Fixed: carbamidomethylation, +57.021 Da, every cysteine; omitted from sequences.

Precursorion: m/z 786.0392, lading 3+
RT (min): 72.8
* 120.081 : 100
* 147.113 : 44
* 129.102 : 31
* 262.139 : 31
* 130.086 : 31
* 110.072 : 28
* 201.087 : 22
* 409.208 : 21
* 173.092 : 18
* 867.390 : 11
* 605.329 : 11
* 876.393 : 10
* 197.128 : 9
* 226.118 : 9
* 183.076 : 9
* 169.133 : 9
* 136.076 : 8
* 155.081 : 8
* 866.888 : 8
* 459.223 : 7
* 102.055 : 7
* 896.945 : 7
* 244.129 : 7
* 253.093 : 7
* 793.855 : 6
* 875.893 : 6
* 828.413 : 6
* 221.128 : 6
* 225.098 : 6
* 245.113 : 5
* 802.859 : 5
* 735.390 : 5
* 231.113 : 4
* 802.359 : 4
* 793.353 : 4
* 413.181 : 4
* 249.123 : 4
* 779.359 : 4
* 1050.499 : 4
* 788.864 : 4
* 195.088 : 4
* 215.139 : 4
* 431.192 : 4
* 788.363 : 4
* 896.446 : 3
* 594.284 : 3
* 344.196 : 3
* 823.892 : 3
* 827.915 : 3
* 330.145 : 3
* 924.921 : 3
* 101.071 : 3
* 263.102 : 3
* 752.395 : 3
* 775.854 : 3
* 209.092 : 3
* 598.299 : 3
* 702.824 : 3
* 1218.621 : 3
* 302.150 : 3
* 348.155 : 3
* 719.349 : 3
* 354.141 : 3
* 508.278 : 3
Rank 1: EAFTDHGEEFAGRGVFPVFDK isolated at M+1 (very likely, 90%)
Elemental formula: C108H151N27O33; Share of listed intensity explained: 86%; Bond coverage: 10 of 20; Protein match: unspecific monooxygenase (Cyp2c65, Q148B1); Neutral mass: 2355.096 Da (M+1 peak); Order not shown by the fragments: E1-A2, T4-D5, G7-V15
Peaks accounted for: a1 102.055; imm H 110.072; imm F 120.081; y1-H2O 129.102; y1-NH3 130.086; y1 147.113; internal PV-CO 169.133; a2 173.092; b2-H2O 183.076; internal HG 195.088; internal PV 197.128; b2 201.087; internal FT-CO 221.128; internal DH-CO 225.098; internal FT-H2O 231.113; y2-H2O 244.129; y2-NH3 245.113; internal FT 249.123; internal DH 253.093; y2 262.139; internal FD 263.102; b3-H2O 330.145; internal VFP 344.196; b3 348.155; internal TDH 354.141; y3 409.208; b4-H2O 431.192; internal PVFD 459.223; y4 508.278; y5 605.329; y6 752.395; b15-H2O²⁺ 793.353; b15-H2O²⁺ isotope 793.855; b15²⁺ 802.359; b15²⁺ isotope 802.859; y15²⁺ 827.915; y15²⁺ isotope 828.413; b16-H2O²⁺ 866.888; b16-H2O²⁺ isotope 867.390; b16²⁺ 875.893; b16²⁺ isotope 876.393; y16²⁺ 896.446; y16²⁺ isotope 896.945

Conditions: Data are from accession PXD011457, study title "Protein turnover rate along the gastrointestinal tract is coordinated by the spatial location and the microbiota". The sample was obtained from Mus musculus. Conditions of this sample: fraction: SAX fraction pH 3. Protein cleavage by trypsin. The method of fragmentation was HCD.